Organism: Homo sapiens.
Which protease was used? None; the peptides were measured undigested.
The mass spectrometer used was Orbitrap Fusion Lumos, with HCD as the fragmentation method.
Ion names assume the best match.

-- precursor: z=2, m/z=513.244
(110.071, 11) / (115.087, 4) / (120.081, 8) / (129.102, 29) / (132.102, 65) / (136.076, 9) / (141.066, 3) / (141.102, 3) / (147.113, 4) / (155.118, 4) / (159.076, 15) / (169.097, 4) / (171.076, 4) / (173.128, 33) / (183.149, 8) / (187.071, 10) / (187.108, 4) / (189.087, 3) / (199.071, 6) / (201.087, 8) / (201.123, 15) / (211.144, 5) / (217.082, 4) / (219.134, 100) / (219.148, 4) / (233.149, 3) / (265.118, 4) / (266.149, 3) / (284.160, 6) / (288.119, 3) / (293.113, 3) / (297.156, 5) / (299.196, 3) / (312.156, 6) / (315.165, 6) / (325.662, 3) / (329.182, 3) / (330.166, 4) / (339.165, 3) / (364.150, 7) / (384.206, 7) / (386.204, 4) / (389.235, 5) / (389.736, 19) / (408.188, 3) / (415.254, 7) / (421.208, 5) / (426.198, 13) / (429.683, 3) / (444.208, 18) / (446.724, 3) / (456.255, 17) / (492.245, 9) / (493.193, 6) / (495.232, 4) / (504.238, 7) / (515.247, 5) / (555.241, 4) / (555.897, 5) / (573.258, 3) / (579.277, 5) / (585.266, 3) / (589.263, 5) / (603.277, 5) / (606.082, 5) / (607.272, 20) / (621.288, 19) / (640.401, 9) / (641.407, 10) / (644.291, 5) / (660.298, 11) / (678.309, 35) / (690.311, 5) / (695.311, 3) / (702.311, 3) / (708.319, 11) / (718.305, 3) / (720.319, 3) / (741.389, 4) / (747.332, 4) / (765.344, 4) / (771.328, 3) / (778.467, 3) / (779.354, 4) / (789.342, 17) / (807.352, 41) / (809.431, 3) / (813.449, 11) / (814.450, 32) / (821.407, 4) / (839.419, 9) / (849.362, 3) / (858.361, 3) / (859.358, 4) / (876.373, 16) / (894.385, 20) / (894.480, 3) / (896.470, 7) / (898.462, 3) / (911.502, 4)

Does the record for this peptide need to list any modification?
No, there is none to report.

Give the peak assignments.
  132.102 y1
  136.076 imm. Y
  159.076 a2
  187.071 b2
  189.087 internal-ES-28
  199.071 internal-ES-18
  201.087 internal-AE
  201.123 y2-18
  217.082 internal-ES
  219.134 y2
  265.118 internal-EY-28
  288.119 internal-AES
  293.113 internal-EY
  297.156 b3-18
  315.165 b3
  329.182 internal-AKE
  330.166 y3-18
  364.150 internal-EYA
  421.208 internal-KEY
  426.198 b4-18
  444.208 b4
  446.724 y8-18^2
  492.245 internal-AKEY
  493.193 internal-EYAE
  504.238 prec-18^2
  579.277 a5
  589.263 b5-18
  607.272 b5
  660.298 b6-18
  678.309 b6
  779.354 a7
  789.342 b7-18
  807.352 b7
  821.407 y7-18
  839.419 y7
  876.373 b8-18
  894.385 b8

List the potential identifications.
1. DAKEYAESI (firm)

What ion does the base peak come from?
At m/z 219.134: y2, corresponding to the last 2 residues (SI), charge 1+.

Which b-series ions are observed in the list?
b2, b3, b4, b5, b6, b7 and b8.

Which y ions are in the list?
y1, y2 and y7.

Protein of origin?
Ras-related protein Rab-31 (RAB31, Q13636), residues 133 to 141.